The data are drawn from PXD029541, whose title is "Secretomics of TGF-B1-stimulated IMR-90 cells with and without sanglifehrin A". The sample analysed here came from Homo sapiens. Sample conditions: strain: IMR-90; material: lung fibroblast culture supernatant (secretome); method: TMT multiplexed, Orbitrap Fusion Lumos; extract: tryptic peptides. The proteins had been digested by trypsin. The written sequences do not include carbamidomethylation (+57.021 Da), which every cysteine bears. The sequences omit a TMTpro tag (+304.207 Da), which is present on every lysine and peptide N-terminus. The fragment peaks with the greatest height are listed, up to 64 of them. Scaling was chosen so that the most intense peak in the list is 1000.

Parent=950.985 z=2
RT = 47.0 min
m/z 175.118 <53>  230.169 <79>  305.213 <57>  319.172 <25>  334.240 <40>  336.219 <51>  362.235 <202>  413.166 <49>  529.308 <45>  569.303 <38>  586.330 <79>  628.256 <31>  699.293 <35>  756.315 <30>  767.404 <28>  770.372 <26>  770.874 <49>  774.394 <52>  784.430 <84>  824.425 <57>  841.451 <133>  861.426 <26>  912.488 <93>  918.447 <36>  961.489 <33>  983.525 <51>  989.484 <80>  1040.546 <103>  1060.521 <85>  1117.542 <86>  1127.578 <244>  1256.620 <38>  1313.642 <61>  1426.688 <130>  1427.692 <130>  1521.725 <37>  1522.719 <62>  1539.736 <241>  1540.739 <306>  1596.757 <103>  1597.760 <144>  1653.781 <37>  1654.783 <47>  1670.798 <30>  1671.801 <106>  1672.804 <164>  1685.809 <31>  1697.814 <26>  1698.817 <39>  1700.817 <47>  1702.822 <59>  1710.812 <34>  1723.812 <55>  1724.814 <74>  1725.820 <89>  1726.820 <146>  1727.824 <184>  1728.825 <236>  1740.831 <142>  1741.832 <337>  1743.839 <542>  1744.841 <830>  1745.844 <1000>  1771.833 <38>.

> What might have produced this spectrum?
GP(+15.99)P(+15.99)GESGAAGPTGPIGSR (90%)

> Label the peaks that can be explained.
- 175.12: y(1)
- 305.21: tag ion
- 319.17: y(3)
- 334.24: a(1)
- 362.24: b(1)
- 413.17: P(+15.99)P(+15.99)GE internal
- 529.31: y(5)
- 569.30: y(6)-NH3
- 586.33: y(6)
- 767.40: y(8)-NH3
- 770.37: y(17)++
- 770.87: y(17)++ M+1
- 774.39: b(5)
- 784.43: y(8)
- 824.43: y(9)-NH3
- 841.45: y(9)
- 861.43: b(6)
- 912.49: y(10)
- 918.45: b(7)
- 961.49: a(8)
- 983.53: y(11)
- 989.48: b(8)
- 1040.55: y(12)
- 1060.52: b(9)
- 1117.54: b(10)
- 1127.58: y(13)
- 1256.62: y(14)
- 1313.64: y(15)
- 1426.69: y(16)
- 1427.69: y(16) M+1
- 1521.73: y(17)-H2O
- 1522.72: y(17)-NH3
- 1539.74: y(17)
- 1540.74: y(17) M+1